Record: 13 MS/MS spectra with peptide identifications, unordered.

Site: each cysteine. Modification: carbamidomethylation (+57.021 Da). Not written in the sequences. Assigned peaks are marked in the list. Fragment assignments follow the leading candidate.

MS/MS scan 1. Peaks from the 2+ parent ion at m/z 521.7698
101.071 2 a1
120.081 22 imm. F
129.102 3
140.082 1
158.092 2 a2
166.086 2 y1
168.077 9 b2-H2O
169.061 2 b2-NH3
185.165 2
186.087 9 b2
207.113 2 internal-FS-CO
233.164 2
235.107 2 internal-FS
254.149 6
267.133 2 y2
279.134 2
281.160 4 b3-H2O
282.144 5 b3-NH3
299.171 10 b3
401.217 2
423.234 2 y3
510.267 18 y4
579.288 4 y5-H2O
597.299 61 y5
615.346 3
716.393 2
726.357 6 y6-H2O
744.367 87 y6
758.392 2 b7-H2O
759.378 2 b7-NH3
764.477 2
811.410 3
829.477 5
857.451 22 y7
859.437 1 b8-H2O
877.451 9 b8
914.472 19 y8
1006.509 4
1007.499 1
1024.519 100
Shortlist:
- QGIFSSRTF | almost certain, 99%

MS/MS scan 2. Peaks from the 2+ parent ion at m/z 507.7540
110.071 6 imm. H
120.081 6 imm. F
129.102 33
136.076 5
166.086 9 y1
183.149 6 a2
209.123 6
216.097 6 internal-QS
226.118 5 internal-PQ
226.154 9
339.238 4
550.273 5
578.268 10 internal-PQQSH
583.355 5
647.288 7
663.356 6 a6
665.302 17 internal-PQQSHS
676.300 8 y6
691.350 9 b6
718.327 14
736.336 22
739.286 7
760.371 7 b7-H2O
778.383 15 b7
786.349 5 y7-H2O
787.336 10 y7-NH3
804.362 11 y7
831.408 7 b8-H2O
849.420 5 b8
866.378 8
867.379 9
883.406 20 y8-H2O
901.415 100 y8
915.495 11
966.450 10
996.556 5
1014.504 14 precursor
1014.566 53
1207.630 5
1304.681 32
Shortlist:
- LPQQSHSAF | almost certain, 99%

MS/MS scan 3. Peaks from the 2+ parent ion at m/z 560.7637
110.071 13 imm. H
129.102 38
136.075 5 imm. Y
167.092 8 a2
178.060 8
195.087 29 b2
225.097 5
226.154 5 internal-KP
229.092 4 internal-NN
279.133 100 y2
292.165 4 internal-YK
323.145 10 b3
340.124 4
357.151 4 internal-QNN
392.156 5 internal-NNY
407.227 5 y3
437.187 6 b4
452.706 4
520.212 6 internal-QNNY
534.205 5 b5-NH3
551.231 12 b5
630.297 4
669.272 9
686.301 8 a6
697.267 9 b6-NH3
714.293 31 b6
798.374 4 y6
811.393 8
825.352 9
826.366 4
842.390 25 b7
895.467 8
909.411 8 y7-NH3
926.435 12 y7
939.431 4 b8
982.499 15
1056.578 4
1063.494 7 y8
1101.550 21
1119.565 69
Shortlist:
- GHQNNYKPY | almost certain, 99%

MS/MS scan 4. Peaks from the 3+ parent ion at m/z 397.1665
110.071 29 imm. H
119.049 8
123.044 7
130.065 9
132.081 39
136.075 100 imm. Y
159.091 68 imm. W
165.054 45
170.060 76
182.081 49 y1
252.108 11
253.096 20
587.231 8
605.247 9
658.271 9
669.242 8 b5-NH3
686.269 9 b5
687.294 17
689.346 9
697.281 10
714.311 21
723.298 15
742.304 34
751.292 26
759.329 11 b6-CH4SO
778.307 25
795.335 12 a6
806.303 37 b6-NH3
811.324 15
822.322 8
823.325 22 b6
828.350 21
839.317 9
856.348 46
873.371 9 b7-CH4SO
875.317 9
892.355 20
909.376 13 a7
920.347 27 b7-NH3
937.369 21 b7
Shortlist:
- WM(ox)QSHHNAY | almost certain, 98%

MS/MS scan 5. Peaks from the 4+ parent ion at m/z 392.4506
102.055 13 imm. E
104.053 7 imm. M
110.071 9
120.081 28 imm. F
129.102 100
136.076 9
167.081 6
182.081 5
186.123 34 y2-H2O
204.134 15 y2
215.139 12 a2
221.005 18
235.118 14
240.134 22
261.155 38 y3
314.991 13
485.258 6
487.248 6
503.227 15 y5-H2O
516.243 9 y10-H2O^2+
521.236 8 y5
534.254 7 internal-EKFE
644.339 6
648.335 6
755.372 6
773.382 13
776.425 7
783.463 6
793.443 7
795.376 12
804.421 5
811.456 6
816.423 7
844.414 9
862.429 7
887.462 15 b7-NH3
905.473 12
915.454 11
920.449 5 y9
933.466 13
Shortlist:
- IEKFEKEAAEMGKG | highly likely, 90%

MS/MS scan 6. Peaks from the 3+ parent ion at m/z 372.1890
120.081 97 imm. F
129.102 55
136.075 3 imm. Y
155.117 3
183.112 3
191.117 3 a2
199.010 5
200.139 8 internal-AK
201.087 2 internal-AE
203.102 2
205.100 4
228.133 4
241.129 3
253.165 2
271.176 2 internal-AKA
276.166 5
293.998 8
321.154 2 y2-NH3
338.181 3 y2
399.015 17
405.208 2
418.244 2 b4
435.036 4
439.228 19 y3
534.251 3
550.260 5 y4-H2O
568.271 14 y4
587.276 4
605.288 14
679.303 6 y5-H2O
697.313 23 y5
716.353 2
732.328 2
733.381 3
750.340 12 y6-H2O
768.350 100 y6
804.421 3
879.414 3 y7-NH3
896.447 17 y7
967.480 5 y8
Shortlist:
- FAKAEETRY | almost certain, 99%

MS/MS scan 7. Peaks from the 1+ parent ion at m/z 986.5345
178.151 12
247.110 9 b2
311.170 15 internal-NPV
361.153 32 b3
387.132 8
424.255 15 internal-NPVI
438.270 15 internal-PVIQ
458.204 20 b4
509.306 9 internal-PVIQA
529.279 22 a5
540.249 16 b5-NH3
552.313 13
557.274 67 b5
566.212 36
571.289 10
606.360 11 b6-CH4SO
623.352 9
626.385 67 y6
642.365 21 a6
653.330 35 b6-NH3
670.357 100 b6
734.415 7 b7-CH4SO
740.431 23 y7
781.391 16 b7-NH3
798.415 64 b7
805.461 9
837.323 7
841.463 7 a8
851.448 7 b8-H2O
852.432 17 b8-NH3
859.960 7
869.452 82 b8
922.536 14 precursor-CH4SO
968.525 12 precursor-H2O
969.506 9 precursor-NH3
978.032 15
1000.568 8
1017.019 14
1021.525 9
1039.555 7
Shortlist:
- VM(ox)NPVIQAV | almost certain, 99%

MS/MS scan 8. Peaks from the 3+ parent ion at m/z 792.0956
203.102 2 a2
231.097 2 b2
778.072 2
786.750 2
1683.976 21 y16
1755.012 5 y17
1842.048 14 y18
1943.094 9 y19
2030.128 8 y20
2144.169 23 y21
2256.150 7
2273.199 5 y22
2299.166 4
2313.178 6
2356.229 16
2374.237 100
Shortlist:
- TENSTSAPAAKPKRAKASKKSTD | highly likely, 90%

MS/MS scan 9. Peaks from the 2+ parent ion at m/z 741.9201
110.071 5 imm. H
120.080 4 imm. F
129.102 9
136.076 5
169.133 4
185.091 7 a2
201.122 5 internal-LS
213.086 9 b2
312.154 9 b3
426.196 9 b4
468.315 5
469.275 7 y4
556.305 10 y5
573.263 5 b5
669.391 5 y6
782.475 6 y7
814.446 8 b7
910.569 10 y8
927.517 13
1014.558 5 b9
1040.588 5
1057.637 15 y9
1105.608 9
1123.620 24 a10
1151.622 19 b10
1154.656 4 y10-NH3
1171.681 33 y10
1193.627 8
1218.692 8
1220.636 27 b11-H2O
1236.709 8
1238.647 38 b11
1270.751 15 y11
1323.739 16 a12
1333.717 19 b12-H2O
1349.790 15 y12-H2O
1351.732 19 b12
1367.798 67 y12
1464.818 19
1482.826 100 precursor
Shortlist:
- DPVNFKLLSHSLL | almost certain, 99%

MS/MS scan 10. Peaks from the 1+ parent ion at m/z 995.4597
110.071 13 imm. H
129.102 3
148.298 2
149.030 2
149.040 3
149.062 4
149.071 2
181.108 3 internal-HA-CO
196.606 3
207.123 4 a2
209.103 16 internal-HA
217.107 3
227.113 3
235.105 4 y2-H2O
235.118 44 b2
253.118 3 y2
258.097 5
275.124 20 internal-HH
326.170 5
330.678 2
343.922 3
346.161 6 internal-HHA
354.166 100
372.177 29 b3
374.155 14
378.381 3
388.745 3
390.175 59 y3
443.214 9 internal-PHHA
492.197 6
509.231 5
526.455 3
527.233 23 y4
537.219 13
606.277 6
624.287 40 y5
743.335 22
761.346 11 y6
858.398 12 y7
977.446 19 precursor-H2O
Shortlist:
- HPHPHHAY | almost certain, 99%

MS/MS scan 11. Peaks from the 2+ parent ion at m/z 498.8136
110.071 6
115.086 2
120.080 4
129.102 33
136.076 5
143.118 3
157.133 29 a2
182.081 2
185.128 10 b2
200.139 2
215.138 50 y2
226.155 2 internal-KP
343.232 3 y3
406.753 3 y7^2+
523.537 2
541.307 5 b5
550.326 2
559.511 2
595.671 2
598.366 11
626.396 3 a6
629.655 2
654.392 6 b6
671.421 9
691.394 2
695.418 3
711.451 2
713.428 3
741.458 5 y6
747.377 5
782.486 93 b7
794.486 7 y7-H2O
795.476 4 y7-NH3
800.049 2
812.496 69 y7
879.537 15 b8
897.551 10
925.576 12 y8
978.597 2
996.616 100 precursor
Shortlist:
- AIAERIKPV | almost certain, 99%

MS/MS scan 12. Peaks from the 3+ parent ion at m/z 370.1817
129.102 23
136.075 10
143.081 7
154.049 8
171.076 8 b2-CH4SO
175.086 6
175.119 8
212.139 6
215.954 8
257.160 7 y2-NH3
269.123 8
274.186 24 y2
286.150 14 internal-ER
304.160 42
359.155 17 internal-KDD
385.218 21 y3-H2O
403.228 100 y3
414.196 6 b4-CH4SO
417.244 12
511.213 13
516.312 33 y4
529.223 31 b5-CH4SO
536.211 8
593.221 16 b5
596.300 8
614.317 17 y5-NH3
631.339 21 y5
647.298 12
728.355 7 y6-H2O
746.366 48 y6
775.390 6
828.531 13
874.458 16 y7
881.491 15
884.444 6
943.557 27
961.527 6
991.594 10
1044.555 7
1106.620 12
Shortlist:
- SM(ox)KDDLERV | almost certain, 99%

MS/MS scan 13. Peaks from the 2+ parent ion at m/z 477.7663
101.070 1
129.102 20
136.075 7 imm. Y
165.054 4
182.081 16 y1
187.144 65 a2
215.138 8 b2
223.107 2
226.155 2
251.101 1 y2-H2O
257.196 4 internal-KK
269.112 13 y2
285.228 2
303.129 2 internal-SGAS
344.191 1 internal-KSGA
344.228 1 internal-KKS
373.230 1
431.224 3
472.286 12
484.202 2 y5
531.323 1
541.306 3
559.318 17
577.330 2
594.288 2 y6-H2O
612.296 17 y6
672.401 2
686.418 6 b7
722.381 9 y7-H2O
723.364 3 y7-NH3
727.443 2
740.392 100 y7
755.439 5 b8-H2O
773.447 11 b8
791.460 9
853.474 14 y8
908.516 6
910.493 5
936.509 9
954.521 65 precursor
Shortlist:
- TIKKSGASY | almost certain, 99%

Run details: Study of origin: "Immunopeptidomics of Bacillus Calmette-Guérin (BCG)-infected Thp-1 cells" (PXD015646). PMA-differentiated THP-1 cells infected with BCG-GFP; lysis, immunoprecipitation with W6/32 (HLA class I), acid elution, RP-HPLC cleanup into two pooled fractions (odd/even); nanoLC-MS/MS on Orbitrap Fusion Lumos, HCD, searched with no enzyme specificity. The analysis was done without digesting the sample with a protease. Acquisition was done on Orbitrap Fusion Lumos.